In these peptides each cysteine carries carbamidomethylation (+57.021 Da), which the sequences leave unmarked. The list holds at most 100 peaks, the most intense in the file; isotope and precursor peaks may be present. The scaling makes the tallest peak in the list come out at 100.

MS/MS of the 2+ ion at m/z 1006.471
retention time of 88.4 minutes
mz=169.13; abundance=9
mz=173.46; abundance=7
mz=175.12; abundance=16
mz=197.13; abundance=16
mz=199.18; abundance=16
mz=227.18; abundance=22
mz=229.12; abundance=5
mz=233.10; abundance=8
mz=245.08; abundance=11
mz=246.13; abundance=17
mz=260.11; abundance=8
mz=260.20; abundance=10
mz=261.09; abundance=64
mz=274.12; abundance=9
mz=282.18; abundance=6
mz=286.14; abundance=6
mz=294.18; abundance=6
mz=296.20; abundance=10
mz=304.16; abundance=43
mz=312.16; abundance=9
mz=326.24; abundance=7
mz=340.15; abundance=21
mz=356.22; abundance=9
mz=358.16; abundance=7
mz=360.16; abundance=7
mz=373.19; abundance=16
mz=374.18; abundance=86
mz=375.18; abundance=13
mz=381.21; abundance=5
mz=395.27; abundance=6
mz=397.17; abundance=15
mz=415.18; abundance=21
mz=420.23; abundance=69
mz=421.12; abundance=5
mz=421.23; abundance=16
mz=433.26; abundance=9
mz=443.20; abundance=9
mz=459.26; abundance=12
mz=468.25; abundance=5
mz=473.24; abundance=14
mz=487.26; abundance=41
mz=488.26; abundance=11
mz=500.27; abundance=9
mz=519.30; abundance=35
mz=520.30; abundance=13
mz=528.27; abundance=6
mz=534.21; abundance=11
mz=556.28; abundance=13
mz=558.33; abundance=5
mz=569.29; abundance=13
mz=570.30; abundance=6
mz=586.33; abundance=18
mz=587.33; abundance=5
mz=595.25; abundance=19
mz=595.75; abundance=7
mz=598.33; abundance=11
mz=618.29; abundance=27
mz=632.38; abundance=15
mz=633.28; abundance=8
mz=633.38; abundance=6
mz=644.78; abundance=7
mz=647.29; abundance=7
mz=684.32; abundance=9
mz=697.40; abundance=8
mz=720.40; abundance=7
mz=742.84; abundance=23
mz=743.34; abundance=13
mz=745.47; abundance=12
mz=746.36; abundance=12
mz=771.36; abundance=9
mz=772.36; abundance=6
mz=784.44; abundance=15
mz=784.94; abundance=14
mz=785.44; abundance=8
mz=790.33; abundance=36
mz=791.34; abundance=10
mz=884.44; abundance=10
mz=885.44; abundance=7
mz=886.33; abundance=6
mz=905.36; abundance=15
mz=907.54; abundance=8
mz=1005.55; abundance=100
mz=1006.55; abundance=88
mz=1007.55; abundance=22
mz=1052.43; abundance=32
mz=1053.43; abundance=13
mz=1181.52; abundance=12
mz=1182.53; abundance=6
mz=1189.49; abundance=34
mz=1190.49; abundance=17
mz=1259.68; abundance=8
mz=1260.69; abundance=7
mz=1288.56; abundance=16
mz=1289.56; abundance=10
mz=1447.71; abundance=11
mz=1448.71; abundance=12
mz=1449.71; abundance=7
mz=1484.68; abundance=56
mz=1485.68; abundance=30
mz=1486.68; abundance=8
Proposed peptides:
#1 EDLGIPVVHFDGDQADER: 0.99
Modifications: none
Elemental formula: C86H130N24O32
Share of listed intensity explained: 34%
Bonds covered: 12 of 17
Species: Fusobacterium nucleatum
Order taken from the database: E1-D2, P6-V7, G12-D13, Q14-D16
Peak identities: 1484.68 (y13+), 304.16 (y2+), 790.33 (y7+), 1189.49 (y10+), 1052.43 (y9+), 1485.68 (y13+ M+1), 618.29 (y5+), 742.84 (y13++), 340.15 (b3-H2O+), 415.18 (b4+), 595.25 (y10++), 1190.49 (y10+ M+1), 175.12 (y1+), 1288.56 (y11+), 905.36 (y8+), 397.17 (b4-H2O+), 743.34 (y13++ M+1), 1053.43 (y9+ M+1), 245.08 (b2+), 296.20 (PVV internal), 884.44 (y16++), 791.34 (y7+ M+1), 1289.56 (y11+ M+1), 500.27 (a5+), 433.26 (PVVH internal), 1486.68 (y13+ M+2), 358.16 (b3+), 644.78 (y11++), 595.75 (y10++ M+1), 286.14 (DLG internal), 528.27 (b5+)

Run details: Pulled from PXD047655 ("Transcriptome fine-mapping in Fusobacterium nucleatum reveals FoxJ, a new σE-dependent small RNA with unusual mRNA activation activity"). Material from Fusobacterium nucleatum subsp. nucleatum ATCC 23726 was analysed. Conditions of this sample: strain: ATCC 23726; material: cells; genome: NZ_CP028109.1. Digestion of the proteins employed trypsin. Data were collected with HCD fragmentation on Orbitrap Fusion.